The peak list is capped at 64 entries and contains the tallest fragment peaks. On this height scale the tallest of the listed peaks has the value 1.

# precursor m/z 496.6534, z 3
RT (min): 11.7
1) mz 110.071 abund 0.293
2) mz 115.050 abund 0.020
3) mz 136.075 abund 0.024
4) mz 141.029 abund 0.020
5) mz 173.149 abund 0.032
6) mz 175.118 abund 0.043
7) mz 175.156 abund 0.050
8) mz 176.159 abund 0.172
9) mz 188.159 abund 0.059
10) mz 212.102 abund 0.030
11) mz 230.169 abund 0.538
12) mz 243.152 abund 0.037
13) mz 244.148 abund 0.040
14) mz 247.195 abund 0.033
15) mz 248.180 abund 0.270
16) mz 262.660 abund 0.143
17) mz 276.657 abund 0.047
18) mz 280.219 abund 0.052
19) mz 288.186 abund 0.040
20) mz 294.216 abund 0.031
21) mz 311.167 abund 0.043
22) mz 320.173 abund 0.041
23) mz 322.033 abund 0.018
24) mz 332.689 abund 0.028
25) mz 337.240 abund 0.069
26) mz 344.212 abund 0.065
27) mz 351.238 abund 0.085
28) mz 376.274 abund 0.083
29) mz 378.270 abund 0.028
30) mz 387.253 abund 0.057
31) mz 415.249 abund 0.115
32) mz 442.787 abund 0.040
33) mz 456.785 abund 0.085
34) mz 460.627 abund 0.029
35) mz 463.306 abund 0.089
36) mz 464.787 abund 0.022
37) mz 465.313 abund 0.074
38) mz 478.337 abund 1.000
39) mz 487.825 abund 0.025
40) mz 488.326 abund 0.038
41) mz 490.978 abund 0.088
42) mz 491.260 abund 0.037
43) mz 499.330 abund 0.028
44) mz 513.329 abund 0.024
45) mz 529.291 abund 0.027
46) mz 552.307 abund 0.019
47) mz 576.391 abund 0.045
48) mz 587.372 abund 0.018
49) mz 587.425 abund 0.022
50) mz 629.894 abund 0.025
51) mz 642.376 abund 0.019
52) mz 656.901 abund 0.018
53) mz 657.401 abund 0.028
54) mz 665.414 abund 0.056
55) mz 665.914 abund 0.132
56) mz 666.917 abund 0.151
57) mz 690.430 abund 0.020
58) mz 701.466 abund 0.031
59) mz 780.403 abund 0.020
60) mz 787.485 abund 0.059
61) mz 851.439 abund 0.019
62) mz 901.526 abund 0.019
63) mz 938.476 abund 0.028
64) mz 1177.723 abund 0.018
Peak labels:
376.274	y1 +K[TMT6plex]
463.306	y2 +S
576.391	y3 +L
690.430	y4 +N
787.485	y5 +P
901.526	y6 +N
587.425	b1 +[TMT6plex]-K[TMT6plex]
294.216	b1++
701.466	b2 +N
351.238	b2++
456.785	b4++ +PN
513.329	b5++ +L
490.978	parent-NH3+++
230.169	whole tag
Top candidate: [TMT6plex]-K[TMT6plex]NPNLSK[TMT6plex] - 90%
Monoisotopic mass: 1486.9440 Da; Error: -3.8 ppm; Explained intensity: 25%; Cleavages seen: 6 of 6; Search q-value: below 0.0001; Source protein: 26S proteasome non-ATPase regulatory subunit 8 (Psmd8, Q9CX56); Location: 108-114; Protein's organism: Mus musculus; Measured neutral mass: 1486.938 Da; Order not fixed by the main ion series: none

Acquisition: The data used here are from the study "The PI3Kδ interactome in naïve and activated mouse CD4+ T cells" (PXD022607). This sample is of Mus musculus origin. Recorded for this sample: material: CD4+ T cell blasts; extract: streptavidin affinity purification; mixed: p110δ-AviTag vs control pull-down, unstimulated vs TCR-stimulated. Proteins were proteolysed with trypsin. The mass spectrometer used was Q Exactive Plus, with HCD as the fragmentation method.